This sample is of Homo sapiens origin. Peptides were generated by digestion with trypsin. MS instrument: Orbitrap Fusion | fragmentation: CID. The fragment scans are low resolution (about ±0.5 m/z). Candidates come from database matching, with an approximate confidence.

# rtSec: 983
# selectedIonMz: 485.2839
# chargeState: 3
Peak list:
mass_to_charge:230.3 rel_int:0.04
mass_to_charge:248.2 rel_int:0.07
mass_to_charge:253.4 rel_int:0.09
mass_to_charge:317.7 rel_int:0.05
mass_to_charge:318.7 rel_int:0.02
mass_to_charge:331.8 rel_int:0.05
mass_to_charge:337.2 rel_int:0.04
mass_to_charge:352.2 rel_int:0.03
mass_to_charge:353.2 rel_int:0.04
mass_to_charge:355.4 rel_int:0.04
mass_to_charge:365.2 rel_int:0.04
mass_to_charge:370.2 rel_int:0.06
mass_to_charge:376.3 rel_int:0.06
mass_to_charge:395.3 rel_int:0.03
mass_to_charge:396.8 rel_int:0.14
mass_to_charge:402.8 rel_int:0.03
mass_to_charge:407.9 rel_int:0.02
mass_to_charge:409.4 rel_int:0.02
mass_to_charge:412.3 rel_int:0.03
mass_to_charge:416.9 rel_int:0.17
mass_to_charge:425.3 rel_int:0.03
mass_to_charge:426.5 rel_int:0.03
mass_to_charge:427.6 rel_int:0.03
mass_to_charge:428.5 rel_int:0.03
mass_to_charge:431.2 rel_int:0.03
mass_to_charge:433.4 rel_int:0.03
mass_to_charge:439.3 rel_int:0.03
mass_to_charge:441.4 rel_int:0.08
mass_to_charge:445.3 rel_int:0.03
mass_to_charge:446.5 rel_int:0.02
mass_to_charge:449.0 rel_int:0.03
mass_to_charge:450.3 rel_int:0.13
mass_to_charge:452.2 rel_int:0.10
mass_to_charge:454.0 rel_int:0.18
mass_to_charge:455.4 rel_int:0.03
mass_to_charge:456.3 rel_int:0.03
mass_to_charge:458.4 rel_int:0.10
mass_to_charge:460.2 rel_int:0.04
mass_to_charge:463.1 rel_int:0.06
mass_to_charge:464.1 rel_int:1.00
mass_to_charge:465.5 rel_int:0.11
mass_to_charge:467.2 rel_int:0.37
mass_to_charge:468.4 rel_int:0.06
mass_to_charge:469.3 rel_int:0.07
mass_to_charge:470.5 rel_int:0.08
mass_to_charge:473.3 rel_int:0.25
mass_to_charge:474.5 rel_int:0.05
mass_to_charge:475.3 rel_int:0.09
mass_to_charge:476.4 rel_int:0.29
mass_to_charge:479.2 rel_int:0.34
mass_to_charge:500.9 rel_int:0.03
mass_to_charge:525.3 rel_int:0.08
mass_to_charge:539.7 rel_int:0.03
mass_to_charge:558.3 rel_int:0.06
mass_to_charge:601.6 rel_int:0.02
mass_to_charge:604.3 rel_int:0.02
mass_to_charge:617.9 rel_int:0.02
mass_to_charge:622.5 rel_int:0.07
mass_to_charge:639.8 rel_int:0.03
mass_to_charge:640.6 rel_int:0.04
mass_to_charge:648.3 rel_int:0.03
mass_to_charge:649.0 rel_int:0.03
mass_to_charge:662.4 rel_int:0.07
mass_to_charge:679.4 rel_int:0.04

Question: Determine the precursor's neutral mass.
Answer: Neutral mass: 1452.830 Da; formula: (m/z − 1.00728) × 3.

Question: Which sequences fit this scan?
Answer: (tmt)-SHAHK(ac)M(ox)VK(tmt)
How sure: 0.99
Alternatives: n/a

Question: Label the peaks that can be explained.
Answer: y1+ at 376.3 | y4++ at 396.8 | b5++ at 416.9 | y2-NH3+ at 458.4 | y5++ at 465.5 | y2+ at 475.3 | parent-H2O+++ at 479.2 | b3+ at 525.3 | b4+ at 662.4

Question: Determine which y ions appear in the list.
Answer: y1, y2, y4 and y5.

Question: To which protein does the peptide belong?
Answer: CREB-binding protein (CREBBP, Q92793), residues 1737 to 1744.

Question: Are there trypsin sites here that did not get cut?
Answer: There are none.